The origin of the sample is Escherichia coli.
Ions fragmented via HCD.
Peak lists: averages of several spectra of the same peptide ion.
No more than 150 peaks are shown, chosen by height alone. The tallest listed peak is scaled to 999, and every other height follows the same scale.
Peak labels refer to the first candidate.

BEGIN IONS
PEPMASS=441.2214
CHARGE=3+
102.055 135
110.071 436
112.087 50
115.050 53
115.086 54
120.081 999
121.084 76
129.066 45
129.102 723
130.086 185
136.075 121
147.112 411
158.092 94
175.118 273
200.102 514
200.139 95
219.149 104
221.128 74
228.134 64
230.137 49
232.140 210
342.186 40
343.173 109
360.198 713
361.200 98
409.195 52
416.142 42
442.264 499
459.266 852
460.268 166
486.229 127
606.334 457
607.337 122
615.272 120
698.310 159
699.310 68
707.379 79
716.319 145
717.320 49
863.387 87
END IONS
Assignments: 175.12: y_1, 232.14: y_2, 360.20: y_3, 459.27: y_4, 230.14: y_4++, 606.33: y_5, 707.38: y_6, 200.14: b_2, 486.23: b_6, 615.27: b_7, 716.32: b_8, 863.39: b_9, 158.09: y_1-NH3, 342.19: y_3-H2O, 343.17: y_3-NH3, 120.08: b_3-H2O++, 698.31: b_8-H2O, 115.05: internal-GG, 228.13: internal-VQ, 102.06: E immonium, 112.09: R-NH3 immonium, 361.20: y_3 iso1, 460.27: y_4 iso1, 607.34: y_5 iso1, 699.31: b_8-H2O iso1, 717.32: b_8 iso1
Likeliest peptide: AKGGGDETFVQGR
Confidence: 99%
Runners-up: -
Modified residues: none
Formula: C55H88N18O20
Monoisotopic mass: 1320.6422 Da
Cleavages seen: 8 of 12
Source protein: Probable transcriptional regulatory protein YeeN (yeeN, P0A8A2)
Order not fixed by the main ion series: A1-K2, G3-D6